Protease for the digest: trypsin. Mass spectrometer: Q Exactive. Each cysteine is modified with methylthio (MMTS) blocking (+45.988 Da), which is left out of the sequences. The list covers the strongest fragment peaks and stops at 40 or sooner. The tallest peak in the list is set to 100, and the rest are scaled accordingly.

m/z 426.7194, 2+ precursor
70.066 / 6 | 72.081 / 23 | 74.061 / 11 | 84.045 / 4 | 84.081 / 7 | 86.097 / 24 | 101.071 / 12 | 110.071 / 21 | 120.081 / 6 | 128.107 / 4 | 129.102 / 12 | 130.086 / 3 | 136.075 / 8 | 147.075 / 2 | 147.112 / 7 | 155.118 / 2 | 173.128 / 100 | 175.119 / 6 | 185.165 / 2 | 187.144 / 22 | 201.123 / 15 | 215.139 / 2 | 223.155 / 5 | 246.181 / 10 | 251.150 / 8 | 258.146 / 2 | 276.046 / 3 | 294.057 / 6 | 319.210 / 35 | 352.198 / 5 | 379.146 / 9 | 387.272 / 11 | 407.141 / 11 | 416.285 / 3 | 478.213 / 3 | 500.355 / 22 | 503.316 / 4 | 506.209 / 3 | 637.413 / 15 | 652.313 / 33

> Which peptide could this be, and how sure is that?
TVCSGLVK
How sure: 99%
Also possible: -

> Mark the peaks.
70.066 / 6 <?> | 72.081 / 23 <V immonium> | 74.061 / 11 <a1> | 84.045 / 4 <?> | 84.081 / 7 <K-17 immonium> | 86.097 / 24 <L/I immonium> | 101.071 / 12 <?> | 110.071 / 21 <?> | 120.081 / 6 <?> | 128.107 / 4 <?> | 129.102 / 12 <y1-18> | 130.086 / 3 <y1-17> | 136.075 / 8 <?> | 147.075 / 2 <?> | 147.112 / 7 <y1> | 155.118 / 2 <?> | 173.128 / 100 <a2> | 175.119 / 6 <?> | 185.165 / 2 <?> | 187.144 / 22 <?> | 201.123 / 15 <b2> | 215.139 / 2 <?> | 223.155 / 5 <?> | 246.181 / 10 <y2> | 251.150 / 8 <?> | 258.146 / 2 <internal-SGL> | 276.046 / 3 <internal-CSG-18> | 294.057 / 6 <internal-CSG> | 319.210 / 35 <?> | 352.198 / 5 <?> | 379.146 / 9 <?> | 387.272 / 11 <?> | 407.141 / 11 <internal-CSGL> | 416.285 / 3 <y4> | 478.213 / 3 <?> | 500.355 / 22 <?> | 503.316 / 4 <y5> | 506.209 / 3 <?> | 637.413 / 15 <?> | 652.313 / 33 <y6>

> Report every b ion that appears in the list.
b2.